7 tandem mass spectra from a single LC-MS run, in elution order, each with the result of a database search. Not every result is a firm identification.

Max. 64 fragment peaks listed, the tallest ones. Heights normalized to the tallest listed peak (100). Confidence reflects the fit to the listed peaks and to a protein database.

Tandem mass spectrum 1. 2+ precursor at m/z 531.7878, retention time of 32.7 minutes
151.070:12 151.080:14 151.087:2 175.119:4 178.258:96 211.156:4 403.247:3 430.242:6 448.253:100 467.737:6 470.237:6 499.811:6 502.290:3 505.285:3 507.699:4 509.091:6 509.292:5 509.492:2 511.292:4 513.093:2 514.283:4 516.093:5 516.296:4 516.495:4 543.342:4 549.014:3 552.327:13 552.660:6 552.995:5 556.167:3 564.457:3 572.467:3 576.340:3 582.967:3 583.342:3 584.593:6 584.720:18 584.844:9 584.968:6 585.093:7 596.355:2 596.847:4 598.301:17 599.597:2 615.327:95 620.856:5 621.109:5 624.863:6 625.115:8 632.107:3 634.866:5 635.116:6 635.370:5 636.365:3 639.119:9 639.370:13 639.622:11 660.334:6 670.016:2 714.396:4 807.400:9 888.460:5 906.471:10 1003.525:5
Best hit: none found
Neutral mass: 1061.561 Da

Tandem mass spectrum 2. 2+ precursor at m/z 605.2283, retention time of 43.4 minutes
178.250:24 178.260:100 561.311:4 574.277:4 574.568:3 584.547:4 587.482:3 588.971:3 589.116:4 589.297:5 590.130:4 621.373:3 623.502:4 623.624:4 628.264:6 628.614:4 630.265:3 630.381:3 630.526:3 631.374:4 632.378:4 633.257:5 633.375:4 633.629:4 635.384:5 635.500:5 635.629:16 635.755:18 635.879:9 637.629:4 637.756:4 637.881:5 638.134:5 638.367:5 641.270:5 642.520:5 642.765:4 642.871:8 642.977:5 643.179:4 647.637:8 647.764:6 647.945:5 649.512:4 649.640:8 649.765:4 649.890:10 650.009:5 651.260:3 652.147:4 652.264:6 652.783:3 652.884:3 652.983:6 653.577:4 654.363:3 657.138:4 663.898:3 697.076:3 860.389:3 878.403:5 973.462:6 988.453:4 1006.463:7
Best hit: no reliable match
Neutral mass: 1208.442 Da

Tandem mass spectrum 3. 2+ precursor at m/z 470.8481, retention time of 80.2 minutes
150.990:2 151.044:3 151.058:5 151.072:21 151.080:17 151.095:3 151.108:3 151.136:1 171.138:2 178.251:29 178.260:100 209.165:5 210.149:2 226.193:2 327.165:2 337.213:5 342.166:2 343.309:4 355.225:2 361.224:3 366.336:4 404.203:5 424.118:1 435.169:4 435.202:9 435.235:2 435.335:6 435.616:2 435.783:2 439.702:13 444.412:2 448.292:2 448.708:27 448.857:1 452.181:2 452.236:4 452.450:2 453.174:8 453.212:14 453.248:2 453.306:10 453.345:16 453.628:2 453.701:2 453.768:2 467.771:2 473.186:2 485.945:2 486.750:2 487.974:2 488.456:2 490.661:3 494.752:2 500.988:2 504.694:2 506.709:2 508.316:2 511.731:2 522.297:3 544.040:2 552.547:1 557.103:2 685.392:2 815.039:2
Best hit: unknown
Neutral mass: 939.682 Da

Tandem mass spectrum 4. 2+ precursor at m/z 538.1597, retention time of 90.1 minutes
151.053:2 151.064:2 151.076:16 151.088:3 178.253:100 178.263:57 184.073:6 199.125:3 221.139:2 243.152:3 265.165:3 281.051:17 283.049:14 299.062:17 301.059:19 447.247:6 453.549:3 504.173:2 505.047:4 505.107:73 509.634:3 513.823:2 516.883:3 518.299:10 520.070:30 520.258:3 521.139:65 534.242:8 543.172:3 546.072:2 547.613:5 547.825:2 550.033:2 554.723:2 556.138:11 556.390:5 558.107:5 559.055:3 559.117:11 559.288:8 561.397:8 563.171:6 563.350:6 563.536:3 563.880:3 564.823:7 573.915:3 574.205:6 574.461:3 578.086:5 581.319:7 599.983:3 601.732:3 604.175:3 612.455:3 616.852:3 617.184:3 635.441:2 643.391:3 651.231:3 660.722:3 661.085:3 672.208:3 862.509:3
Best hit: no reliable match
Neutral mass: 1074.305 Da

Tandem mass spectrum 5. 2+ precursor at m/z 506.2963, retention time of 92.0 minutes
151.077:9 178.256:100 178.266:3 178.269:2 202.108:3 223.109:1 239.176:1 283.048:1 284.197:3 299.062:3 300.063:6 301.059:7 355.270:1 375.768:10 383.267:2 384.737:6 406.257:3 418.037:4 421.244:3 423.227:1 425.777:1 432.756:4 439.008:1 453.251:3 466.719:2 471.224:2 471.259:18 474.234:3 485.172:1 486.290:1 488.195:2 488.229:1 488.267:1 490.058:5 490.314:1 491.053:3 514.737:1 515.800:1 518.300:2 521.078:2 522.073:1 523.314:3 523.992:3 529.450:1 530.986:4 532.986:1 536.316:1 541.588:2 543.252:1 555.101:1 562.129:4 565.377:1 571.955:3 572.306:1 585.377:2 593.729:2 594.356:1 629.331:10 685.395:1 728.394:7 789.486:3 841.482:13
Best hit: unidentified
Neutral mass: 1010.578 Da

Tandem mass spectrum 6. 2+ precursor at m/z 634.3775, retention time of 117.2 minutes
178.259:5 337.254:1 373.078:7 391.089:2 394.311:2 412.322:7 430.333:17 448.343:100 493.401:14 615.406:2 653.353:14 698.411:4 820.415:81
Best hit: none found
Neutral mass: 1266.740 Da

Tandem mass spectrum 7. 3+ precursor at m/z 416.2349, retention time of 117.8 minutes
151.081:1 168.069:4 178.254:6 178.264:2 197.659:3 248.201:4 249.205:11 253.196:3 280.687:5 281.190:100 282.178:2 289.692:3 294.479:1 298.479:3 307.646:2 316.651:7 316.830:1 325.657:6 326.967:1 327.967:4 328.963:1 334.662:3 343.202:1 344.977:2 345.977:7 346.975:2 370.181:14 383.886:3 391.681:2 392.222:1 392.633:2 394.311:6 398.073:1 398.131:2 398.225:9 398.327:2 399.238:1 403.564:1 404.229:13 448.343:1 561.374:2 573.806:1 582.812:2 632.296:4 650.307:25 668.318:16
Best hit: not identified
Neutral mass: 1245.683 Da

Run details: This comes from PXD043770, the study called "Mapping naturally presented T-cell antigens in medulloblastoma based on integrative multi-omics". Source species: Homo sapiens. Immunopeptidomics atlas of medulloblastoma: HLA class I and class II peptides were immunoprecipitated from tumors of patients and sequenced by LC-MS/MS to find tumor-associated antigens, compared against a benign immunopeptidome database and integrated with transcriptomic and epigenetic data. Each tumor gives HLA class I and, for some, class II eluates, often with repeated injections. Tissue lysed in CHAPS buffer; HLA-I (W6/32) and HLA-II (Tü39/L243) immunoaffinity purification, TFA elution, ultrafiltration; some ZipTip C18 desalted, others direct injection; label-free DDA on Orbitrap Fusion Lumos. Experimental condition: material: brain tumor tissue; clinical group: medulloblastoma; extract: HLA class I immunoprecipitation (W6/32). The peptides were analyzed without enzymatic digestion. Mass spectrometer Orbitrap Fusion Lumos, fragmentation CID.